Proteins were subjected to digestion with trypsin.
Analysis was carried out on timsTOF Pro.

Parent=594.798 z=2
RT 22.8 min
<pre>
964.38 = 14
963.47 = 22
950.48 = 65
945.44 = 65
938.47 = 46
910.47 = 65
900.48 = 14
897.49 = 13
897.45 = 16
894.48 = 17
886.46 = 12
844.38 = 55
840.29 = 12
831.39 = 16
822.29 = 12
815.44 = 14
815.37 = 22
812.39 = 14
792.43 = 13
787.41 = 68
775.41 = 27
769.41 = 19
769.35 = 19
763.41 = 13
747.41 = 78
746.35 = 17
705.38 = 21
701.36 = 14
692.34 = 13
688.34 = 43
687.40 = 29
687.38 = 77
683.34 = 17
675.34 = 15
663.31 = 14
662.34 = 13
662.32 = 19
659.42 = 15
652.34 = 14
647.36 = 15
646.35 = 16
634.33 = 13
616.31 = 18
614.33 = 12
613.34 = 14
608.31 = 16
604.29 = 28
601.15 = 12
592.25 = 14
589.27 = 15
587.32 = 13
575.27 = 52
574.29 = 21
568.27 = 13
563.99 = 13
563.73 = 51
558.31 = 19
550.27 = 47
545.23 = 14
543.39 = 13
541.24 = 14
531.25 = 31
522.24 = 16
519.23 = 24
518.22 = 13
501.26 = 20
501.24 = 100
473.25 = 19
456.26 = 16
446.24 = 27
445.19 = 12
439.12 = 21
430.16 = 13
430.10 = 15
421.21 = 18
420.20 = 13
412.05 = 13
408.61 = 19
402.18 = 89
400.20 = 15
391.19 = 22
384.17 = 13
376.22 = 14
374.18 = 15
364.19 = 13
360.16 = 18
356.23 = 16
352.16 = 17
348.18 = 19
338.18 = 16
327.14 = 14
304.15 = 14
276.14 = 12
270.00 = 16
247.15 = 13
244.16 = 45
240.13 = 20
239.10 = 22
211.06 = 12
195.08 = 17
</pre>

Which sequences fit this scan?
THYVISEDPK
Chance of being right: 0.99

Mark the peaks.
y2+ at 244.16, a3+ at 374.18, int YVI at 376.22, b3-H2O+ at 384.17, int HYV at 400.20, b3+ at 402.18, a4+ at 473.25, b4+ at 501.24, y5+ at 575.27, b5+ at 614.33, b6-H2O+ at 683.34, y6+ at 688.34, b6+ at 701.36, y7-H2O+ at 769.41, y7+ at 787.41, b7-H2O+ at 812.39, b8+ at 945.44, y8+ at 950.48

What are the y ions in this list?
y2, y5, y6, y7 and y8.

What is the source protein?
Vitellogenin-like (LOC113039913, A0A6P6J7D4, Carassius auratus), residues 164 to 173; the same sequence is also encoded elsewhere (other genes: 27).